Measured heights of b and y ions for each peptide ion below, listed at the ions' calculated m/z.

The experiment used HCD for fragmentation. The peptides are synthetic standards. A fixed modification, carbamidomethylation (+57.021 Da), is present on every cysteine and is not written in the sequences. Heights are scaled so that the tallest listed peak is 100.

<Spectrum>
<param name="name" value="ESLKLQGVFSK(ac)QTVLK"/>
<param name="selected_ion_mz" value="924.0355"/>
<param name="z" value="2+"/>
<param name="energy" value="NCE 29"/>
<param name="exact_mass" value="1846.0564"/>
<x>1148.667 1276.726 1389.810 759.456 571.345 992.578 699.404 147.113 1259.699 845.509 260.197 588.372 855.493 1091.646 460.313 744.906 758.477 815.998 217.082 330.166</x>
<intensity>100 70 61 60 54 52 36 30 27 26 25 22 21 20 15 11 10 10 8 4</intensity>
<label>"y10" "y11" "y12" "y13^2+" "b5" "y8" "b6" "y1" "b11" "y7" "y2" "y5" "b8" "y9" "y4" "b13^2+" "y6" "y14^2+" "b2" "b3"</label>
</Spectrum>

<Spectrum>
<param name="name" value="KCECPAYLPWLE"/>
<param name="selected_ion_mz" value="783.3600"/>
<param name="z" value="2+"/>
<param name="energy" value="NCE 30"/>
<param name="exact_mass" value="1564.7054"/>
<x>1022.443 544.277 261.145 560.252 909.359 1305.575 511.725 657.361 653.291 148.060 578.206 746.296 455.183 447.224 709.833 988.514 1119.496 1277.587 289.133 373.652 418.175 675.259</x>
<intensity>100 88 39 28 24 20 17 14 13 9 9 9 8 7 7 3 3 3 2 2 2 2</intensity>
<label>"b8" "y4" "y2" "b9^2+" "b7" "b10" "b8^2+" "y5" "b10^2+" "y1" "b4" "b6" "b7^2+" "y3" "b11^2+" "y8" "b9" "y10" "b2" "b6^2+" "b3" "b5"</label>
</Spectrum>

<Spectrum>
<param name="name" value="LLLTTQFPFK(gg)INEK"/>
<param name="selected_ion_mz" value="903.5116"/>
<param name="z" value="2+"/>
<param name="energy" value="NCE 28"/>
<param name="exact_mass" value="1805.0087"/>
<x>989.541 1136.610 227.175 1365.716 1264.668 1466.764 790.428 390.198 733.886 340.259 503.282 817.482 441.307 670.413 683.362 745.420 1579.848 846.970 892.489 1303.741 147.113 276.155 542.355 568.809 632.838 1416.825 495.274</x>
<intensity>100 56 33 26 19 19 18 16 15 12 12 11 9 7 6 6 6 5 4 4 2 2 2 2 2 2 1</intensity>
<label>"y7" "y8" "b2" "y10" "y9" "y11" "y12^2+" "y3" "y11^2+" "b3" "y4" "b7" "b4" "b6" "y10^2+" "y5" "y12" "y13^2+" "y6" "b10" "y1" "y2" "b5" "y8^2+" "y9^2+" "b11" "y7^2+"</label>
</Spectrum>

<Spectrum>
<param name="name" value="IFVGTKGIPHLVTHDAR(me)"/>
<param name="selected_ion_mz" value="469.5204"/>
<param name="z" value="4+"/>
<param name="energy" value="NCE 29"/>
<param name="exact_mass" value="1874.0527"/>
<x>538.974 539.303 260.172 587.997 530.288 505.951 712.374 613.305 261.160 825.458 758.423 615.341 413.233 679.389 512.258 353.861 375.199 1059.569 481.762 455.275 453.261 457.279 525.808 703.414 189.135 307.156 356.690 256.632 486.944 729.912 360.228 807.957 962.517 586.830</x>
<intensity>100 85 76 69 68 64 61 56 51 31 29 28 22 20 19 17 16 15 14 12 11 10 10 10 9 8 8 6 6 5 2 2 2 1</intensity>
<label>"y15^3+" "b15^3+" "y2" "y16^3+" "y9^2+" "y14^3+" "y6" "y5" "b2" "y7" "y14^2+" "y11^2+" "y7^2+" "y12^2+" "y4" "y9^3+" "y3" "y9" "y8^2+" "b13^3+" "y12^3+" "b9^2+" "b10^2+" "b7" "y1" "y5^2+" "y6^2+" "y4^2+" "y13^3+" "y13^2+" "b3" "y15^2+" "y8" "y10^2+"</label>
</Spectrum>

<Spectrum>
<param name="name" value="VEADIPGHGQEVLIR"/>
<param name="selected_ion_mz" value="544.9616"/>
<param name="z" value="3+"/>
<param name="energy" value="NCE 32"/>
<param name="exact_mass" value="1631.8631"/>
<x>553.309 702.883 229.118 609.851 1105.611 476.272 814.478 767.405 504.783 667.365 1008.559 175.119 300.155 401.287 415.182 500.355 629.398 757.457 951.537</x>
<intensity>100 30 24 20 18 15 14 9 5 5 5 3 3 2 2 2 2 2 2</intensity>
<label>"y10^2+" "y13^2+" "b2" "y11^2+" "y10" "y8^2+" "y7" "y14^2+" "y9^2+" "y12^2+" "y9" "y1" "b3" "y3" "b4" "y4" "y5" "y6" "y8"</label>
</Spectrum>

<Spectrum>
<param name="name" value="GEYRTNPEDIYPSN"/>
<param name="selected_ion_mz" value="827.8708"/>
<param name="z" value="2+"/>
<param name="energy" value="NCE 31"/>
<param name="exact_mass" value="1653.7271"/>
<x>317.146 1338.596 1062.449 1175.533 220.093 480.209 531.728 721.326 133.061 947.422 588.270 506.236 187.071 474.215 607.283</x>
<intensity>100 66 47 28 20 17 9 9 5 5 3 2 1 1 1</intensity>
<label>"y3" "b11" "b9" "b10" "y2" "y4" "b9^2+" "b6" "y1" "b8" "b10^2+" "b4" "b2" "b8^2+" "b5"</label>
</Spectrum>

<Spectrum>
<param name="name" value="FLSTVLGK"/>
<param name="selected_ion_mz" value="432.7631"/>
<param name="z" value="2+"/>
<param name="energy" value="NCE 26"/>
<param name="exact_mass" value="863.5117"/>
<x>604.366 717.451 261.160 317.218 204.134 517.334 416.287 147.113 348.192</x>
<intensity>100 19 18 11 10 8 5 2 2</intensity>
<label>"y6" "y7" "b2" "y3" "y2" "y5" "y4" "y1" "b3"</label>
</Spectrum>

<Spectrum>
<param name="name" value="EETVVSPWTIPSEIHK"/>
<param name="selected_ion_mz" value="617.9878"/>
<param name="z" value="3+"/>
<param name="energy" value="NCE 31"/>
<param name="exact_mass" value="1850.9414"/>
<x>710.383 604.327 924.515 355.695 284.172 823.467 259.092 647.843 613.330 1110.594 1207.647 397.256 645.309 147.113 360.140 459.209 412.237 526.298 555.801 558.277 1294.679 742.362</x>
<intensity>100 26 22 20 13 13 9 9 6 6 6 5 4 3 3 3 2 2 2 2 2 1</intensity>
<label>"y6" "y10^2+" "y8" "y6^2+" "y2" "y7" "b2" "y11^2+" "y5" "y9" "y10" "y3" "b6" "y1" "b3" "b4" "y7^2+" "y4" "y9^2+" "b5" "y11" "b7"</label>
</Spectrum>

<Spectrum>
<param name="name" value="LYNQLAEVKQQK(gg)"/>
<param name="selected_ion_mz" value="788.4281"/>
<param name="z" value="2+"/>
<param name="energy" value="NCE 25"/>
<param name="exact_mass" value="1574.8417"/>
<x>944.516 645.368 1057.600 873.479 261.156 650.354 744.436 632.340 519.256 731.886 391.198 931.488 1315.700 1187.642 277.155 832.420 1185.659 517.273 1299.702</x>
<intensity>100 40 36 35 30 30 30 19 17 15 13 12 12 11 10 8 8 7 7</intensity>
<label>"y7" "y4" "y8" "y6" "y1" "y10^2+" "y5" "b5" "b4" "y11^2+" "b3" "b8" "b11" "b10" "b2" "b7" "y9" "y3" "y10"</label>
</Spectrum>

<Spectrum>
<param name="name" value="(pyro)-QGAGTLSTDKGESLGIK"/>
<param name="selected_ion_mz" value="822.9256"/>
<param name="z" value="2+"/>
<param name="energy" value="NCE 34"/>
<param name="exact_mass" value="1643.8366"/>
<x>1134.600 398.167 147.113 703.398 317.218 1047.568 831.493 517.334 297.119 946.520 1247.684 567.804 260.197 430.302 624.346 1128.517 240.098 511.251 1215.549 598.283 674.870 1385.654 646.377 999.474 524.288 473.764 738.899 1348.732 416.250 564.762 1498.738</x>
<intensity>100 98 64 61 48 40 39 35 31 30 27 25 21 17 17 17 13 12 12 11 11 8 7 7 6 4 4 3 2 2 2</intensity>
<label>"y11" "b5" "y1" "y7" "y3" "y10" "y8" "y5" "b4" "y9" "y12" "y11^2+" "y2" "y4" "y12^2+" "b12" "b3" "b6" "b13" "b7" "y13^2+" "b15" "y6" "b11" "y10^2+" "y9^2+" "y15^2+" "y13" "y8^2+" "b12^2+" "b16"</label>
</Spectrum>

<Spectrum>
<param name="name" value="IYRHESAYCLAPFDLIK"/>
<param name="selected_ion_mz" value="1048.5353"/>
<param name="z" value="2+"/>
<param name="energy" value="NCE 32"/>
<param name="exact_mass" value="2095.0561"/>
<x>1364.642 862.398 682.824 732.429 590.764 1723.790 147.113 647.306 918.941 1293.604 260.197 373.281 1020.490 433.256 488.308 699.357 803.466 975.483 510.749 857.426 1180.520 1239.644 1608.763 1836.874 731.351 1076.581 1397.713</x>
<intensity>100 60 53 43 40 30 27 27 27 23 20 17 17 10 10 10 10 10 7 7 7 7 7 7 3 3 3</intensity>
<label>"b11" "b14^2+" "b11^2+" "y6" "b9^2+" "b14" "y1" "b10^2+" "b15^2+" "b10" "y2" "y3" "b8" "b3" "y4" "b5" "y7" "b16^2+" "b8^2+" "b7" "b9" "y10" "b13" "b15" "b12^2+" "y9" "y12"</label>
</Spectrum>

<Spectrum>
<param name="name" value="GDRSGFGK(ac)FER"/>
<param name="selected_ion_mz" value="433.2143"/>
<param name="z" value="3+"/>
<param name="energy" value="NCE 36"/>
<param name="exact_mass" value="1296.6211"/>
<x>451.230 175.119 678.357 304.162 473.210 621.336 416.189 677.300 329.157 620.279 226.119 311.171 847.406 563.294</x>
<intensity>100 51 39 28 21 17 13 12 10 9 5 5 3 2</intensity>
<label>"y3" "y1" "y5" "y2" "b5" "y4" "b4" "b7" "b3" "b6" "y3^2+" "y4^2+" "b8" "y9^2+"</label>
</Spectrum>

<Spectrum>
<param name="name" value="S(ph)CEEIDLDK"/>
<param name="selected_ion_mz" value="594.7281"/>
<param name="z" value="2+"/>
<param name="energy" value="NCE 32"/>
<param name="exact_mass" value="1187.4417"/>
<x>732.377 490.251 861.420 603.335 262.140 375.224 147.113 1021.451 328.036 457.079 511.229</x>
<intensity>100 67 58 54 44 40 33 13 6 4 3</intensity>
<label>"y6" "y4" "y7" "y5" "y2" "y3" "y1" "y8" "b2" "b3" "y8^2+"</label>
</Spectrum>